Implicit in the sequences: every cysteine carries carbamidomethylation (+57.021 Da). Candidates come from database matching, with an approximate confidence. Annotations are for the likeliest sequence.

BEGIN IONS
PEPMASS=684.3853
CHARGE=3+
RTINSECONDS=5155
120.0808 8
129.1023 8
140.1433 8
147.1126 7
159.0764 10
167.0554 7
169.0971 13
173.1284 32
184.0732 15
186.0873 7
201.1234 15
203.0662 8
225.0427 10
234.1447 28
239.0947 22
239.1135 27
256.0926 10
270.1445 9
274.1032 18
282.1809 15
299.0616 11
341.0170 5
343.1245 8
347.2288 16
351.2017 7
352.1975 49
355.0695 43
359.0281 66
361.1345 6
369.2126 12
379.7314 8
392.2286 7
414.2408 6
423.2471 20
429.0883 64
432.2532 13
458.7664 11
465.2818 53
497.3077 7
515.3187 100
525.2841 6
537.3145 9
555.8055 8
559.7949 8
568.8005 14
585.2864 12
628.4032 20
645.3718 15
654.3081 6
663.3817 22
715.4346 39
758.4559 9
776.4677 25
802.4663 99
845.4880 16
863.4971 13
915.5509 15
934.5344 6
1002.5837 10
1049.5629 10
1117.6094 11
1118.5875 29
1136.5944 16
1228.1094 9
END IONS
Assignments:
y5	515.3187
y8	802.4663
b4	465.2818
b3	352.1975
y7	715.4346
b11-H2O	1118.5875
y2	234.1447
b2	239.1135
b7	776.4677
b6	663.3817
y6	628.4032
b8-H2O(2+)	423.2471
int(SAD)	274.1032
b11	1136.5944
y3	347.2288
b8-H2O	845.4880
y9	915.5509
b6-H2O	645.3718
int(LPA)	282.1809
y4-NH3(2+)	201.1234
b11(2+)	568.8005
int(PA)	169.0971
b8	863.4971
b8(2+)	432.2532
int(PTLSAD)	585.2864
int(SLPA)	369.2126
y11	1117.6094
b9-H2O(2+)	458.7664
int(SA)	159.0764
int(SAD-H2O)	256.0926
y10	1002.5837
b10	1049.5629
b7-H2O	758.4559
int(DS)	203.0662
b11-H2O(2+)	559.7949
y1-H2O	129.1023
b7-H2O(2+)	379.7314
y1	147.1126
y5-H2O	497.3077
int(SADS)	361.1345
b9	934.5344
b10(2+)	525.2841
Best candidate: THLLPTLSADSLSSLPALSK - 99%
Mods: none
Molecular formula: C91H155N23O30
Theoretical neutral mass: 2050.1310 Da
Matched intensity: 70%
Backbone bonds with an ion: 16 of 19
Neutral mass: 2050.134 Da
Residues the ladder does not order: T1-H2, P5-T6, P16-A17

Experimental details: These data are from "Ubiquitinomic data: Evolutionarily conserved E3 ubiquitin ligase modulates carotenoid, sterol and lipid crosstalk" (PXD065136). Sampled organism(s): Phaffia rhodozyma. Sample details: strain: CBS 6938; material: cells; time: 12 h culture; extract: K-ε-GG ubiquitin remnant peptide enrichment. Protease used: trypsin. Peptides were fragmented with HCD and the spectra were recorded on Q Exactive HF-X.